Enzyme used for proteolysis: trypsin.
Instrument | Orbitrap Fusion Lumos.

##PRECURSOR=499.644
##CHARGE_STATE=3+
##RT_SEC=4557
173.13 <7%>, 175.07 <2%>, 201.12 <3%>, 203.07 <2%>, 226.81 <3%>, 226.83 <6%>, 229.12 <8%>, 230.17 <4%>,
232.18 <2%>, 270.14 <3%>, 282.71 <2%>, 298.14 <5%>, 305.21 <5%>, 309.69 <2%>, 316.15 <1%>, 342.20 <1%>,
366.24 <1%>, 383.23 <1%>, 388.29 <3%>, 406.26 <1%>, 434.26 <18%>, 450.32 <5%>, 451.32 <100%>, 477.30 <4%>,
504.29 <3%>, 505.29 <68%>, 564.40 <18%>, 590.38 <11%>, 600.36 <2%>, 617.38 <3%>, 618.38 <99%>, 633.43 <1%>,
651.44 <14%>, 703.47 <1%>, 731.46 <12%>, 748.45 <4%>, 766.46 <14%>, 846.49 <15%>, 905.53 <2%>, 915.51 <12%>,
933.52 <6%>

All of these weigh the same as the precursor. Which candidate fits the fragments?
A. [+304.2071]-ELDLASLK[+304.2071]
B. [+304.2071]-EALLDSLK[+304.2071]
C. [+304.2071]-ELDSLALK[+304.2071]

It is B, [+304.2071]-EALLDSLK[+304.2071]. Matching the b and y ions to the spectrum gives 7 for A, 11 for B and 5 for C.

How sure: very strong
Matched peaks:
173.13 → internal-SL-CO
175.07 → internal-DS-CO
201.12 → internal-SL
203.07 → internal-DS
229.12 → internal-LD
282.71 → y2++
298.14 → internal-LDS-H2O
305.21 → intact tag
316.15 → internal-LDS
342.20 → internal-LLD
406.26 → a1
434.26 → b1
451.32 → y1
477.30 → a2
505.29 → b2
564.40 → y2
590.38 → a3
600.36 → b3-H2O
618.38 → b3
633.43 → y3-H2O
651.44 → y3
703.47 → a4
731.46 → b4
748.45 → y4-H2O
766.46 → y4
846.49 → b5
905.53 → a6
915.51 → b6-H2O
933.52 → b6